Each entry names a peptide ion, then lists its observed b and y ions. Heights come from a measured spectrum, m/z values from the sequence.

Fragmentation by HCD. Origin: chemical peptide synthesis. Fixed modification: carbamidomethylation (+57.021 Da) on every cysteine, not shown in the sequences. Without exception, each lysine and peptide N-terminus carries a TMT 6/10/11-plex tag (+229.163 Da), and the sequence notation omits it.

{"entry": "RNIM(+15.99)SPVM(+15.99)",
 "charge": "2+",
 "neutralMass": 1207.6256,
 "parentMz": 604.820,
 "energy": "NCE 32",
 "mz": [166.053,265.122,362.174,380.720,386.271,424.237,449.206,472.763,500.314,522.297,760.434,847.466,1043.587],
 "intensity": [83,12,42,12,9,27,17,20,6,100,16,23,32],
 "ann": ["y1+","y2+","y3+","b4++","b1+","b5++","y4+","b6++","b2+","b7++","b4+","b5+","b7+"]}

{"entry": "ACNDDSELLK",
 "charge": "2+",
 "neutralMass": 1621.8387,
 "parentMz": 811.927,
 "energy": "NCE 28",
 "mz": [301.207,376.276,461.238,489.360,602.444,690.308,731.486,805.335,818.518,892.367,933.545,1021.409,1134.494,1162.615,1247.578,1322.646],
 "intensity": [26,69,10,25,31,30,10,100,82,5,25,25,22,7,32,17],
 "ann": ["b1+","y1+","b2+","y2+","y3+","b4+","y4+","b5+","y5+","b6+","y6+","b7+","b8+","y8+","b9+","y9+"]}

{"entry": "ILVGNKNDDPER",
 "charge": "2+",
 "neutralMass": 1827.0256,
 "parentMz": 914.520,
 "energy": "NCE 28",
 "mz": [175.119,343.254,401.214,456.338,516.241,555.407,637.320,656.903,714.417,743.397,827.464,1312.799,1372.702,1427.826,1485.786,1653.921],
 "intensity": [10,7,100,6,24,6,1,1,5,2,3,12,2,30,2,1],
 "ann": ["y1+","b1+","y3+","b2+","y4+","b3+","y9++","b8++","b9++","y11++","b11++","b8+","y10+","b9+","y11+","b11+"]}

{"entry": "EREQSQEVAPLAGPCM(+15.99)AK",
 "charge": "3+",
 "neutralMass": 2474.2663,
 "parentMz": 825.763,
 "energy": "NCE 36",
 "mz": [322.682,359.213,376.276,377.693,386.711,426.219,430.227,447.313,454.730,490.249,494.256,515.314,546.791,558.778,595.317,608.312,630.836,643.831,692.357,748.899,754.379,772.415,784.418,812.928,851.432,852.437,859.447,908.453,941.470,979.490,987.506,1092.574,1116.548,1189.627,1215.617,1260.664,1286.654,1496.791,1567.828,1624.849],
 "intensity": [1,2,31,7,2,29,2,34,11,5,11,2,1,100,13,64,3,89,26,22,9,3,11,7,13,7,2,22,1,12,4,4,30,11,16,9,34,5,5,5],
 "ann": ["b3++","b1+","y1+","y4++","b4++","y5++","b5++","y2+","y6++","y7++","b6++","b2+","y8++","b7++","y9++","b8++","y10++","b9++","b10++","b11++","y4+","b4+","b12++","b13++","y5+","y14++","b5+","y6+","b15++","y7+","b6+","y8+","b7+","y9+","b8+","y10+","b9+","b11+","b12+","b13+"]}

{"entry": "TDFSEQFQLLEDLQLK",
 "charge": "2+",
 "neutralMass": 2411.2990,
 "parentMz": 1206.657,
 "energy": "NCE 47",
 "mz": [331.218,376.276,446.245,489.360,593.313,617.418,680.345,730.502,809.388,845.529,937.446,974.572,1084.515,1212.573],
 "intensity": [20,36,100,18,25,6,24,6,28,2,25,1,7,5],
 "ann": ["b1+","y1+","b2+","y2+","b3+","y3+","b4+","y4+","b5+","y5+","b6+","y6+","b7+","b8+"]}

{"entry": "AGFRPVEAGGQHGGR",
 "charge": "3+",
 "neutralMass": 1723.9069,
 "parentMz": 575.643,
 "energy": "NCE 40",
 "mz": [120.081,175.119,213.614,232.140,289.162,301.207,331.203,334.665,358.229,370.183,426.221,493.785,505.297,529.303,532.765,554.279,557.814,586.325,610.816,611.301,650.354,668.322,712.861,718.883,739.359,747.394,868.402,967.470,986.562,1064.523,1171.642,1299.701],
 "intensity": [30,60,5,11,34,27,51,6,46,6,23,18,48,12,5,8,11,29,4,19,88,49,12,10,81,7,60,14,6,100,13,10],
 "ann": ["F immonium","y1+","y4++","y2+","y3+","b1+","b4++","y7++","b2+","y8++","y4+","b7++","b3+","b8++","y11++","y5+","b9++","b10++","y12++","y6+","b11++","y7+","y14++","b12++","y8+","b13++","y9+","y10+","b7+","y11+","b10+","b11+"]}

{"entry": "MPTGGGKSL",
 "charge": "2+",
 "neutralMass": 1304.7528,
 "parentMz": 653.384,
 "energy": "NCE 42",
 "mz": [219.134,361.211,424.756,458.263,473.282,544.320,559.311,576.392,587.836,616.333,633.413,673.354,690.435,730.376,747.456,848.504,945.557],
 "intensity": [1,100,1,5,4,4,6,7,3,3,8,4,10,3,26,18,71],
 "ann": ["y2+","b1+","y7++","b2+","y8++","b7++","b3+","y3+","b8++","b4+","y4+","b5+","y5+","b6+","y6+","y7+","y8+"]}